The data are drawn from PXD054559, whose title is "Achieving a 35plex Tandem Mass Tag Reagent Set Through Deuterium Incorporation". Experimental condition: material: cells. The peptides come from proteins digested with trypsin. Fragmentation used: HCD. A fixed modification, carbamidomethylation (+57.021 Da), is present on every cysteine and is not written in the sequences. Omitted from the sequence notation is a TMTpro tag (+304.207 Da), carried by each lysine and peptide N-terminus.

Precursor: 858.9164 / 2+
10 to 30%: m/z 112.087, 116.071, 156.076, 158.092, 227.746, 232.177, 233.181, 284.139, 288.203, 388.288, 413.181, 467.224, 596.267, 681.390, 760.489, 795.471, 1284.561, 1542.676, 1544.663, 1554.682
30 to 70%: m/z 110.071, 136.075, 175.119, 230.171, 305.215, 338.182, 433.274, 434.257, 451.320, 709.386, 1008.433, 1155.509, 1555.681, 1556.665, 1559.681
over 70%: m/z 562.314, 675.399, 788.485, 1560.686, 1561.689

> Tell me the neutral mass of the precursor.
(m/z − 1.00728) × 2 = 1715.818 Da.

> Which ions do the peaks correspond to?
175.12 (y1+ +R); 338.18 (y2+ +Y); 467.22 (y3+ +E); 596.27 (y4+ +E); 1008.43 (y7+ +PWE); 1155.51 (y8+ +F); 1284.56 (y9+ +E); 433.27 (b1+ +Q); 562.31 (b2+ +E); 709.39 (b3+ +F); 158.09 (y1-NH3+); 681.39 (a3+); 413.18 (PWE internal); 112.09 (R-NH3 immonium); 136.08 (Y immonium); 305.22 (cleaved tag)

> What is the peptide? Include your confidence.
QEFPWEEEYR (prob. 99%)